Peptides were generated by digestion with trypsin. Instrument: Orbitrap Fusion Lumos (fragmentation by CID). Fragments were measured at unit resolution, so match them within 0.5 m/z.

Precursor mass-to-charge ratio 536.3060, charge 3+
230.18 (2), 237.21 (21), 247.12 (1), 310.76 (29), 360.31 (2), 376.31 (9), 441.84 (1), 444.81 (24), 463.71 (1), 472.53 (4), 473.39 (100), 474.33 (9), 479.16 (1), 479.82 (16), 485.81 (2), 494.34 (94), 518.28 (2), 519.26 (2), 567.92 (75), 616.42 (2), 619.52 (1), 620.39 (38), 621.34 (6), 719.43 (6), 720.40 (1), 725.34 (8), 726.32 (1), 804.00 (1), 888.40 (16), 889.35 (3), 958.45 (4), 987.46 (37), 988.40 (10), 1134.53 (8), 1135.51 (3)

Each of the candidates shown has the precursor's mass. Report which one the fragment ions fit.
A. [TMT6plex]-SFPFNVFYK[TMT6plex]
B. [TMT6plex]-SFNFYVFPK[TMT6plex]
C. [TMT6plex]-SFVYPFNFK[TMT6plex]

B
The counts of b and y ions that match are 1 for A, 12 for B and 2 for C.

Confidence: high, 99%
Annotation: y1 +K[TMT6plex] 376.31; y2 +P 473.39; y2²⁺ 237.21; y3 +F 620.39; y3²⁺ 310.76; y4 +V 719.43; y4²⁺ 360.31; b4 725.34; b5 +Y 888.40; b5²⁺ 444.81; b6 +V 987.46; b6²⁺ 494.34; b7 +F 1134.53; b7²⁺ 567.92; y2 13C 474.33; y3 13C 621.34; y4 13C 720.40; b4 13C 726.32; b5 13C 889.35; b6 13C 988.40; b7 13C 1135.51